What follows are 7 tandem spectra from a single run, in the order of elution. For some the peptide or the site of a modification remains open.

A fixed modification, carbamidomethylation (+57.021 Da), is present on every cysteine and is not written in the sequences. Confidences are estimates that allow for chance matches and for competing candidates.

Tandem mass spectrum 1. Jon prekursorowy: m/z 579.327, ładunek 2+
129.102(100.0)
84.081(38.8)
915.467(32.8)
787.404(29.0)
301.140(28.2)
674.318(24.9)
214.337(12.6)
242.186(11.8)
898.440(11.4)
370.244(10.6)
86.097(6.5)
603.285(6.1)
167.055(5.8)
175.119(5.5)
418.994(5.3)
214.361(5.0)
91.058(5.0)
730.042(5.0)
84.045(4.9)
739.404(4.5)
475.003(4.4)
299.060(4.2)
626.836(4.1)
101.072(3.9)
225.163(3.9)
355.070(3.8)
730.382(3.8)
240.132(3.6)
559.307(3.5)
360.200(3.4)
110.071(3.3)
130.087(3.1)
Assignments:
* 915.467 = y7+
* 242.186 = b2+ +KI
* 129.102 = y1-H2O+
* 130.087 = y1-NH3+
* 898.440 = y7-NH3+
* 225.163 = b2-NH3+
* 84.081 = imm. K-NH3
* 86.097 = imm. L/I
Candidate sequences:
1. KIFM[Oxidation]FLVDK picked at isotope +1 | outside chance, 35%
2. another sequence or form | favoured, 65%

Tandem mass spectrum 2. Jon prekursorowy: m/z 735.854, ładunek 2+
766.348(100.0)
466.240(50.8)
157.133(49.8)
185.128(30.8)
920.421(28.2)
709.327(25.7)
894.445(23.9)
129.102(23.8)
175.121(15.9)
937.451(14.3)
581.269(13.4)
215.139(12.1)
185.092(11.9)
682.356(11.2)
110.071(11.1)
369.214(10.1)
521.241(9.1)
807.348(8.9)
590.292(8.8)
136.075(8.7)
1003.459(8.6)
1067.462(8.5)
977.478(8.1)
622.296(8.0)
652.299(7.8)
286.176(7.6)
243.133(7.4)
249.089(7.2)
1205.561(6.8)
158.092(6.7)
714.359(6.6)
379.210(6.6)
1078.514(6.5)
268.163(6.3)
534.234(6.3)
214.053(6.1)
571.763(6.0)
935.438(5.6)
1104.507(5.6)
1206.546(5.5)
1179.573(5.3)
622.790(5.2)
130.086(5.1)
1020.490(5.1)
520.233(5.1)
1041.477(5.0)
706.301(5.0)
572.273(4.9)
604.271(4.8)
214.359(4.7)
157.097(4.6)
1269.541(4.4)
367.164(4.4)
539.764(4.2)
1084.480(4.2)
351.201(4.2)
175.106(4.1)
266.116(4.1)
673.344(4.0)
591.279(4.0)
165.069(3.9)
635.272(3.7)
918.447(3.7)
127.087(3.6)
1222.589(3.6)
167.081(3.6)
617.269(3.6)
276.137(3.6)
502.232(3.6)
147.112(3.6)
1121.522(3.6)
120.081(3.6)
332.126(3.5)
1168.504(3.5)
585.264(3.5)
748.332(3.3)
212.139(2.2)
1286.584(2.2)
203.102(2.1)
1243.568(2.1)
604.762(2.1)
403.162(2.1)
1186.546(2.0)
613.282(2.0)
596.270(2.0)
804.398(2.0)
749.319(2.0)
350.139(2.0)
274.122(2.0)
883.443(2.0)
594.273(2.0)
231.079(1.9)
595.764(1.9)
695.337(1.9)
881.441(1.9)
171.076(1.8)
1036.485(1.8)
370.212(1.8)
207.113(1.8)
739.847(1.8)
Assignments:
* 175.121 = y1+ +R
* 379.210 = y3+ +GF
* 466.240 = y4+ +S
* 581.269 = y5+ +D
* 652.299 = y6+ +A
* 709.327 = y7+ +G
* 766.348 = y8+ +G
* 937.451 = y9+ +K[Carbamyl]
* 1084.480 = y10+ +M[Oxidation]
* 1286.584 = y12+ +TT
* 185.128 = b2+ +AI
* 286.176 = b3+ +T
* 158.092 = y1-NH3+
* 635.272 = y6-NH3+
* 748.332 = y8-H2O+
* 749.319 = y8-NH3+
* 920.421 = y9-NH3+
* 1020.490 = y10-CH4SO+
* 1067.462 = y10-NH3+
* 534.234 = y10-NH3++
* 1168.504 = y11-NH3+
* 1222.589 = y12-CH4SO+
* 1269.541 = y12-NH3+
* 268.163 = b3-H2O+
* 369.214 = b4-H2O+
* 157.133 = a2+
* 175.106 = internal-TT-CO
* 185.092 = internal-TT-H2O
* 203.102 = internal-TT
* 215.139 = internal-IT
* 231.079 = internal-TM[Oxidation]-H2O
* 249.089 = internal-TM[Oxidation]
* 332.126 = internal-TTM[Oxidation]-H2O
* 350.139 = internal-TTM[Oxidation]
* 521.241 = internal-TTM[Oxidation]K[Carbamyl]
* 120.081 = imm. F
Candidate sequences:
1. AITTM[Oxidation]K[Carbamyl]GGADSGFR | probable, 90%

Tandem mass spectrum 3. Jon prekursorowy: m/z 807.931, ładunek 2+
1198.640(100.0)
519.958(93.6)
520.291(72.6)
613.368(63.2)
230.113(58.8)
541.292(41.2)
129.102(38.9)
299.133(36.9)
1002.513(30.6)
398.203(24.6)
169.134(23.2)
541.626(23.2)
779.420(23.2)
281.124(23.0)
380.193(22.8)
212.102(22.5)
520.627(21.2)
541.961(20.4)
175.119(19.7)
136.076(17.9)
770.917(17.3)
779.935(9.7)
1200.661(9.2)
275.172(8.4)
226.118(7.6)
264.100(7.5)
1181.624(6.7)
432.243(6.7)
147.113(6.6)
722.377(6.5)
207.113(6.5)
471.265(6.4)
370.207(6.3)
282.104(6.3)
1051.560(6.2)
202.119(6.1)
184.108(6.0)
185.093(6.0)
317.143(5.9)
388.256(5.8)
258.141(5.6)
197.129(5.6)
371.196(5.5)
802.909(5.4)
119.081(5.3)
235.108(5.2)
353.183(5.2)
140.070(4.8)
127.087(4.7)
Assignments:
* 147.113 = y1+ +K
* 275.172 = y3+ +GA
* 388.256 = y4+ +I
* 613.368 = y6+ +PQ
* 1002.513 = y10+
* 1198.640 = y12+ +PV
* 230.113 = b2+ +QT
* 317.143 = b3+ +S
* 129.102 = y1-H2O+
* 258.141 = y3-NH3+
* 1181.624 = y12-NH3+
* 212.102 = b2-H2O+
* 299.133 = b3-H2O+
* 398.203 = b4-H2O+
* 202.119 = a2+
* 370.207 = internal-QIGA
Candidate sequences:
1. QTSVPVSSSQPQIGAK picked at isotope +1 | secure, 99%
Organism: Dreissena polymorpha

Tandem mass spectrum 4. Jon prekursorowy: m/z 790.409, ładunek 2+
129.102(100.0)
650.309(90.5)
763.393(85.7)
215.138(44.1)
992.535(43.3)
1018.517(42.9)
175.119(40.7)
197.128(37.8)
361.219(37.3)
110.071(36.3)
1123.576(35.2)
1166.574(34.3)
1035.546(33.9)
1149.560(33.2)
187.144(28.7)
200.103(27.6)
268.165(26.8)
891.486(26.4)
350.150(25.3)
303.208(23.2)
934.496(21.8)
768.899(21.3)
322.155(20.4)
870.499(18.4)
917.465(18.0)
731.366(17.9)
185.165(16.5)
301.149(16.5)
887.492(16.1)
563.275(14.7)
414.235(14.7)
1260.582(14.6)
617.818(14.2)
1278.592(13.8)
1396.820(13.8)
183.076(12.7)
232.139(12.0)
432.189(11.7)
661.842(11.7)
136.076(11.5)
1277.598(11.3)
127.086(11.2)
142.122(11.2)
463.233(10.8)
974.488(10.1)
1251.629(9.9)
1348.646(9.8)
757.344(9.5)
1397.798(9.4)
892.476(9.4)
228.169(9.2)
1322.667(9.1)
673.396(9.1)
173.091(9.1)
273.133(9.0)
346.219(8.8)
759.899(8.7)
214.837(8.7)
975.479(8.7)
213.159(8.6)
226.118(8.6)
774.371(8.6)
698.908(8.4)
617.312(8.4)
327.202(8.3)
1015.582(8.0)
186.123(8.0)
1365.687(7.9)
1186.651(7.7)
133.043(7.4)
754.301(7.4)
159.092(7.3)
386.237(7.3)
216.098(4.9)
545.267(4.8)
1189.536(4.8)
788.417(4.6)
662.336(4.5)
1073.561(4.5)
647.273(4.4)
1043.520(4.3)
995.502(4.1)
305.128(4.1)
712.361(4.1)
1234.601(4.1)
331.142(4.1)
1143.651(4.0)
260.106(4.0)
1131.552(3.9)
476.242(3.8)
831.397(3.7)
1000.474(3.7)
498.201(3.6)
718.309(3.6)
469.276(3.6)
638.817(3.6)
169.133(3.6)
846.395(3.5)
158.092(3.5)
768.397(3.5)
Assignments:
* 175.119 = y1+ +R
* 361.219 = y3+ +SV
* 476.242 = y4+ +D
* 563.275 = y5+ +S
* 650.309 = y6+ +S
* 763.393 = y7+ +I
* 934.496 = y8+ +K[Carbamyl]
* 1035.546 = y9+ +T
* 1166.574 = y10+ +M
* 1365.687 = y12+ +AQ
* 215.138 = b2+ +IT
* 414.235 = b4+ +AQ
* 545.267 = b5+ +M
* 158.092 = y1-NH3+
* 917.465 = y8-NH3+
* 1018.517 = y9-NH3+
* 1149.560 = y10-NH3+
* 1277.598 = y11-NH3+
* 638.817 = y11-H2O++
* 1348.646 = y12-NH3+
* 197.128 = b2-H2O+
* 268.165 = b3-H2O+
* 187.144 = a2+
* 386.237 = a4+
* 173.091 = internal-TA
* 200.103 = internal-AQ
* 260.106 = internal-QM
* 301.149 = internal-TAQ
* 331.142 = internal-AQM
* 432.189 = internal-TAQM
* 1278.592 = y11-NH3+ 13C
Candidate sequences:
1. ITAQMTK[Carbamyl]ISSDSVR | probable, 90%
Organism: Dreissena polymorpha

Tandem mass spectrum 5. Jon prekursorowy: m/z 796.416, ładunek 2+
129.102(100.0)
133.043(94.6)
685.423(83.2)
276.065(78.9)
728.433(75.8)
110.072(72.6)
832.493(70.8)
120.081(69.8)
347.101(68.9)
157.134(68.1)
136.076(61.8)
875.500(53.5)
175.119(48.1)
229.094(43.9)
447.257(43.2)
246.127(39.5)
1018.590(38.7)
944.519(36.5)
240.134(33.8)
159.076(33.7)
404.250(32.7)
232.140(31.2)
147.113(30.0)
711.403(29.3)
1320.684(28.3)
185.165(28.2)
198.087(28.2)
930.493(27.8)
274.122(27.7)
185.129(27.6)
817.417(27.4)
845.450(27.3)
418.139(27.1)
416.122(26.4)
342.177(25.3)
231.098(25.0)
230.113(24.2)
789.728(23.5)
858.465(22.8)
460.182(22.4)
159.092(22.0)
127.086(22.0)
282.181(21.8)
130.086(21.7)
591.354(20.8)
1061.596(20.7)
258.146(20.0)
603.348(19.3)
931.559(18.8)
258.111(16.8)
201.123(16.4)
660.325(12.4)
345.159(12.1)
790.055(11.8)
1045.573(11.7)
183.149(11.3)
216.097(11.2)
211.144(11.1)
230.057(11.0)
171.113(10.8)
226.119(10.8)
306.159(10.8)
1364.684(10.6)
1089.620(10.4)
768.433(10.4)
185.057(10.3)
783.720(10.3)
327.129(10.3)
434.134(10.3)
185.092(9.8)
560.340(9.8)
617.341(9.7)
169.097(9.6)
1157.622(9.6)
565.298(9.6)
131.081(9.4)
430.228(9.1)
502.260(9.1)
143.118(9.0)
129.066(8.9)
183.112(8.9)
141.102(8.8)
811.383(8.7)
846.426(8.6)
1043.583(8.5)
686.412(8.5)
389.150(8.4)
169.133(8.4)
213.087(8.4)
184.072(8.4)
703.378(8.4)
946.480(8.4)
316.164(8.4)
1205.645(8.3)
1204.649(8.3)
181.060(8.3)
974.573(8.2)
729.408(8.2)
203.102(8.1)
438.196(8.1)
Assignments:
* 147.113 = y1+ +K
* 447.257 = y3+ +K[Carbamyl]E
* 560.340 = y4+ +I
* 728.433 = y6+ +PA
* 875.500 = y7+ +F
* 974.573 = y8+ +V
* 1061.596 = y9+ +S
* 185.129 = b2+ +AI
* 345.159 = b3+ +C
* 460.182 = b4+ +D
* 129.102 = y1-H2O+
* 130.086 = y1-NH3+
* 258.146 = y2-H2O+
* 430.228 = y3-NH3+
* 711.403 = y6-NH3+
* 858.465 = y7-NH3+
* 1043.583 = y9-H2O+
* 157.134 = a2+
* 282.181 = internal-PAI
* 316.164 = internal-FPA
* 347.101 = internal-CDA
* 389.150 = internal-ICD
* 434.134 = internal-CDAS
* 120.081 = imm. F
* 133.043 = imm. C(cam)
Candidate sequences:
1. AICDASVFPAIK[Carbamyl]EK | probable, 90%

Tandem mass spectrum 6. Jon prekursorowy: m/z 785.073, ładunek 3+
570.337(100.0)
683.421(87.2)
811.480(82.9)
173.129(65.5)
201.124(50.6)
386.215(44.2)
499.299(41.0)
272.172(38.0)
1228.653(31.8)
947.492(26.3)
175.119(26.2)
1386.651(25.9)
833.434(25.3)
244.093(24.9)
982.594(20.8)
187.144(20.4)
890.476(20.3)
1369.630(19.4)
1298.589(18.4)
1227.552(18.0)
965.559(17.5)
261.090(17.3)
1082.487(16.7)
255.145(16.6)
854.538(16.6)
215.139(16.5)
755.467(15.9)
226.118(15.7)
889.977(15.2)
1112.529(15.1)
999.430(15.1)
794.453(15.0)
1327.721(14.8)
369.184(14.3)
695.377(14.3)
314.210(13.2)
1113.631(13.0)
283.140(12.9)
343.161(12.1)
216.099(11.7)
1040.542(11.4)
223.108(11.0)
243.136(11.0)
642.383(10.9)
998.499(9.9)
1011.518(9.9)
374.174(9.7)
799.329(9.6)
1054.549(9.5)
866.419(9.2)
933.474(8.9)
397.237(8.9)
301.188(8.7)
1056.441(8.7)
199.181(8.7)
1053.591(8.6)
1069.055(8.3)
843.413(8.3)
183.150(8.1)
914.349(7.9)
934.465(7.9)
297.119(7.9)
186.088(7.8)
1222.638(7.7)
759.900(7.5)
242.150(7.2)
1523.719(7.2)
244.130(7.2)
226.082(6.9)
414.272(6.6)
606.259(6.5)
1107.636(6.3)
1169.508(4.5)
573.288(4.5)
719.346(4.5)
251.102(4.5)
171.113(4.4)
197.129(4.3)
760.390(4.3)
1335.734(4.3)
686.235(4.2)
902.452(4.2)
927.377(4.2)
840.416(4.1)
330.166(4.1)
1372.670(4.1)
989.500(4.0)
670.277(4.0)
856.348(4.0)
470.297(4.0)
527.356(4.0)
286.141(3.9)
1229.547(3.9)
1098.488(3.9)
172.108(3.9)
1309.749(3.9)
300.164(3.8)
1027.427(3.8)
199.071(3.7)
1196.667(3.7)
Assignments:
* 175.119 = y1+ +R
* 695.377 = y11++
* 759.900 = y12++ +E
* 889.977 = y14++ +IF
* 947.492 = y15++ +D
* 1069.055 = y17++ +DK
* 215.139 = b2+ +TL
* 330.166 = b3+ +D
* 573.288 = b5+ +KD
* 833.434 = b7+ +IF
* 197.129 = b2-H2O+
* 187.144 = a2+
* 890.476 = y14++ 13C
Candidate sequences:
1. TLDKDIFEPYLEEIRNSLR picked at isotope +2 | favoured, 75%
2. another sequence or form | outside chance, 25%

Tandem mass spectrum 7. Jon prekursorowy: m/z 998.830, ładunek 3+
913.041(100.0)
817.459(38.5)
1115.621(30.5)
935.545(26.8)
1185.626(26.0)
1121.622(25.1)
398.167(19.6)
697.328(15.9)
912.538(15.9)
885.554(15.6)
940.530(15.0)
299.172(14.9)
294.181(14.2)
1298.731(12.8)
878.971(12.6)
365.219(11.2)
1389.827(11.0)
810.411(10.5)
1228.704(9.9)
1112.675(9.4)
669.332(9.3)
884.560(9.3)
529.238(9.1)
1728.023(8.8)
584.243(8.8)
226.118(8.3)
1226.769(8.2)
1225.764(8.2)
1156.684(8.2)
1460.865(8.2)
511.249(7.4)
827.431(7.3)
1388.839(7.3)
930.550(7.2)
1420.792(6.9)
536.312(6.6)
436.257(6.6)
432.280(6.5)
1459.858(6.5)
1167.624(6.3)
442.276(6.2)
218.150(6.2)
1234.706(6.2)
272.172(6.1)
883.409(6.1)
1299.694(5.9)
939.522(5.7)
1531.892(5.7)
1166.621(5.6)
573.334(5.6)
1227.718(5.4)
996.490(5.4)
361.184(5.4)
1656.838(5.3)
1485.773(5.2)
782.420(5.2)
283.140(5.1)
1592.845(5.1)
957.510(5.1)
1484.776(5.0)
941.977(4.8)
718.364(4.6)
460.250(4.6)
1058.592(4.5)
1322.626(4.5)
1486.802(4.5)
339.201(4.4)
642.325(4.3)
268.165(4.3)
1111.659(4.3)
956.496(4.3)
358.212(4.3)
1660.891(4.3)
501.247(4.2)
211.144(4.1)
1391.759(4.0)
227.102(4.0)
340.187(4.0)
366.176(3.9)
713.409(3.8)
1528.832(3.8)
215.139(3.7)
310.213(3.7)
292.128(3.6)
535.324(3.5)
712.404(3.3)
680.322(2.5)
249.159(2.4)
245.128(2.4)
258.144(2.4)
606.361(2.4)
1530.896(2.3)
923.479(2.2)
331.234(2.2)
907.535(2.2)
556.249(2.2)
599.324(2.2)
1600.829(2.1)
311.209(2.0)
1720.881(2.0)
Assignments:
* 361.184 = y3+ +GER
* 460.250 = y4+ +V
* 573.334 = y5+ +I
* 817.459 = y7+ +PF
* 930.550 = y8+ +L
* 1058.592 = y9+ +Q
* 1115.621 = y10+ +G
* 1228.704 = y11+ +I
* 1391.759 = y12+ +Y
* 878.971 = y16++
* 299.172 = b3+ +NAL
* 912.538 = y8-H2O+
Candidate sequences:
1. NALYFACFYSPPGNYIGQLPFIVGER picked at isotope +1 | probable, 90%
Organism: Dreissena polymorpha

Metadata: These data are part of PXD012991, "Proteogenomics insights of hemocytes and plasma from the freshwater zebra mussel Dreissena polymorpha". Organism(s): Dreissena polymorpha. Digestion was done with trypsin. Tandem mass spectra were obtained on Q Exactive.